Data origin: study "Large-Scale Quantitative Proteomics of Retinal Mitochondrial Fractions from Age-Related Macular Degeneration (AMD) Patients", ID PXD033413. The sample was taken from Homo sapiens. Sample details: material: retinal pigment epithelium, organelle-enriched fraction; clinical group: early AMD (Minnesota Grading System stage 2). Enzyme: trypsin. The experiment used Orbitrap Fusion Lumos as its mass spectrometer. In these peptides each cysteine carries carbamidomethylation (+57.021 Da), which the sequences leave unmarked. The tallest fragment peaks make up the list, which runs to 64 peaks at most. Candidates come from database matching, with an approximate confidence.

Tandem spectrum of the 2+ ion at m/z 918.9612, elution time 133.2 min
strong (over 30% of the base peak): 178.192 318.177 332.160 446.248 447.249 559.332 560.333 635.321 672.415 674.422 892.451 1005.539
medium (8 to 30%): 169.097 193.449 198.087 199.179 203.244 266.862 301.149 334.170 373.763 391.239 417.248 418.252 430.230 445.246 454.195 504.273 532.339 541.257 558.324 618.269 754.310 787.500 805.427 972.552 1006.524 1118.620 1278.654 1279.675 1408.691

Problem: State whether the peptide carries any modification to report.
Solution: No, nothing to report.

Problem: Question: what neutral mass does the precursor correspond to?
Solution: The neutral mass is 1835.908 Da, from (m/z − 1.00728) × 2.

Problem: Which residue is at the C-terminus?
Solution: That is lysine (K).

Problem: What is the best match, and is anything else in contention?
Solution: GTGLTECILSGIMSVNGK, high

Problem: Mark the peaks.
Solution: 318.177 = y3; 417.248 = y4; 504.273 = y5; 635.321 = y6; 805.427 = y8; 892.451 = y9; 1005.539 = y10; 1118.620 = y11; 1278.654 = y12; 430.230 = b5; 301.149 = y3-17; 198.087 = b3-18; 541.257 = b6-18